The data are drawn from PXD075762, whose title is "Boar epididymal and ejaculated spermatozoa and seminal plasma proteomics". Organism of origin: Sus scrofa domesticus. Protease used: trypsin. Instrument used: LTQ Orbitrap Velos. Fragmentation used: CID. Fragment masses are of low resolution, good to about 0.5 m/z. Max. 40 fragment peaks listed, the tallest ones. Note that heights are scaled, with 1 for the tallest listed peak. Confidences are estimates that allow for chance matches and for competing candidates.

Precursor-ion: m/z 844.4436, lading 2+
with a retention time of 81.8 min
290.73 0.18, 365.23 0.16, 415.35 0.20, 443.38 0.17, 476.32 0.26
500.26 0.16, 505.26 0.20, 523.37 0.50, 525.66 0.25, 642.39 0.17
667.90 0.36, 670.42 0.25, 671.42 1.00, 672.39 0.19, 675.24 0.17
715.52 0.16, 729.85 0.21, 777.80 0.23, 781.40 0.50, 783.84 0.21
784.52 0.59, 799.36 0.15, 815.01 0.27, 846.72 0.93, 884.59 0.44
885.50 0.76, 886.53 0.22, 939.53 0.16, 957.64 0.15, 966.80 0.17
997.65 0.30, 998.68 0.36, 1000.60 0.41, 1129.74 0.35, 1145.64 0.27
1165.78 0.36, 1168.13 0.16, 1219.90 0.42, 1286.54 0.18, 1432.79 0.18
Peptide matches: {"ASVTGQFLTLFYANR": "90%"}
PTMs: none
Chemical formula: C78H118N20O22
Error: -0.2 ppm
Bond coverage: 4 of 14
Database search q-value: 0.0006
Observed mass: 1686.873 Da
Fragment annotation:
290.73 0.18 ?, 365.23 0.16 ?, 415.35 0.20 ?, 443.38 0.17 ?, 476.32 0.26 ?
500.26 0.16 ?, 505.26 0.20 y4-H2O, 523.37 0.50 y4, 525.66 0.25 ?, 642.39 0.17 ?
667.90 0.36 ?, 670.42 0.25 y5, 671.42 1.00 ?, 672.39 0.19 ?, 675.24 0.17 ?
715.52 0.16 ?, 729.85 0.21 ?, 777.80 0.23 ?, 781.40 0.50 ?, 783.84 0.21 ?
784.52 0.59 ?, 799.36 0.15 ?, 815.01 0.27 ?, 846.72 0.93 ?, 884.59 0.44 y7
885.50 0.76 ?, 886.53 0.22 ?, 939.53 0.16 ?, 957.64 0.15 ?, 966.80 0.17 ?
997.65 0.30 y8, 998.68 0.36 ?, 1000.60 0.41 b10-H2O, 1129.74 0.35 ?, 1145.64 0.27 ?
1165.78 0.36 b11, 1168.13 0.16 ?, 1219.90 0.42 ?, 1286.54 0.18 ?, 1432.79 0.18 ?